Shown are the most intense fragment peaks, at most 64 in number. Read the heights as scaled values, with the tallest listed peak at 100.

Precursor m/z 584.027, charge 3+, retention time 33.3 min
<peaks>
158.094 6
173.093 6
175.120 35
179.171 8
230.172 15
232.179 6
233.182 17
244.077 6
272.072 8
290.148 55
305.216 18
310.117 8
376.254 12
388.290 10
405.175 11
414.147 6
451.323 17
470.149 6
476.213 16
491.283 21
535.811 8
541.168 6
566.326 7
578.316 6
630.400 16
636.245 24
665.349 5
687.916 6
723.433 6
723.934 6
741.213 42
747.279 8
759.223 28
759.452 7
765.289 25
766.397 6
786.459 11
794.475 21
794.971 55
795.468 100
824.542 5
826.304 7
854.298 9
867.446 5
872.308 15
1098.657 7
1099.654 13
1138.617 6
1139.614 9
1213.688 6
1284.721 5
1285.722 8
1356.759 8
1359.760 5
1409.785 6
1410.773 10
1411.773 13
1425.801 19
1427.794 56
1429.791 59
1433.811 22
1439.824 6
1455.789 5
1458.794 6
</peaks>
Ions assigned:
451.323 y1 +K[TMTpro]
630.400 y6++
687.916 y7++ +D
376.254 b1 +[TMTpro]-A
491.283 b2 +D
578.316 b3 +S
665.349 b4 +S
766.397 b5 +T
867.446 b6 +T
305.216 cleaved tag
Top candidate: [TMTpro]-ADSSTTK[TMTpro]K[TMTpro]
Estimated confidence: high
Elemental formula: C57[13C]21H135N13[15N]6O24 | Share of listed intensity explained: 11% | Cleavages seen: 7 of 7 | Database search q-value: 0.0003 | Source protein: Protein DEK (Dek, Q7TNV0) | Species: Mus musculus | Order not shown by the fragments: none

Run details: Origin (species): Mus musculus. Experimental condition: run type: fraction series; material: hippocampus; fraction: 1. Digestion: trypsin. MS2 spectra: HCD, acquired on Orbitrap Exploris 480.